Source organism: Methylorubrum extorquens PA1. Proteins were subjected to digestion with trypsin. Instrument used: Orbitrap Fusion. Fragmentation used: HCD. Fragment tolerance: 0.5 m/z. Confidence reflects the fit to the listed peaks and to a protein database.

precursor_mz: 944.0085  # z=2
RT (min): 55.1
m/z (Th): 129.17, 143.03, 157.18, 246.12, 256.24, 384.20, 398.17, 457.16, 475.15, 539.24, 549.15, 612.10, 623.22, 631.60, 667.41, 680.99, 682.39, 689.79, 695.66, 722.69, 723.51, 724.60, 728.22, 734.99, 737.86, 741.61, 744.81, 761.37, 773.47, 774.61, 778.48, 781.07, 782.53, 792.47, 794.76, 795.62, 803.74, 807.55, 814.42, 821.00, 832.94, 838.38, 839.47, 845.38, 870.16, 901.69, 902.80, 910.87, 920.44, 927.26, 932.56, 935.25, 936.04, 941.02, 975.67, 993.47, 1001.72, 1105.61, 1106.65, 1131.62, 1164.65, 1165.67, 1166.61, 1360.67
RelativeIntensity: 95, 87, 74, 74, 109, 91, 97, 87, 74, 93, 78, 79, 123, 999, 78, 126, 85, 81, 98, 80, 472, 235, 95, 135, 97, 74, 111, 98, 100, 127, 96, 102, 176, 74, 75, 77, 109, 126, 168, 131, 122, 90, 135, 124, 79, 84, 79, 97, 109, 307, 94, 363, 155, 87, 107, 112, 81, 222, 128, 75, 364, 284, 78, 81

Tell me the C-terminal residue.
Arginine, symbol R.

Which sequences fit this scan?
AAIAAIDRPGLDYTNVAR
Reliability: very high, 99%

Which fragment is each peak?
246.12 is y2 | 723.51 is y6 | 838.38 is y7 | 1105.61 is y10 | 631.60 is y11++ | 781.07 is y14++ | 143.03 is b2 | 256.24 is b3 | 398.17 is b5 | 782.53 is b8 | 1164.65 is b12 | 157.18 is y1-H2O | 935.25 is prec-H2O++ | 724.60 is y6 M+1 | 1106.65 is y10 M+1 | 1165.67 is b12 M+1

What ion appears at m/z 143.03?
The identity of the m/z 143.03 peak is b2: the first 2 residues (AA), charge 1+.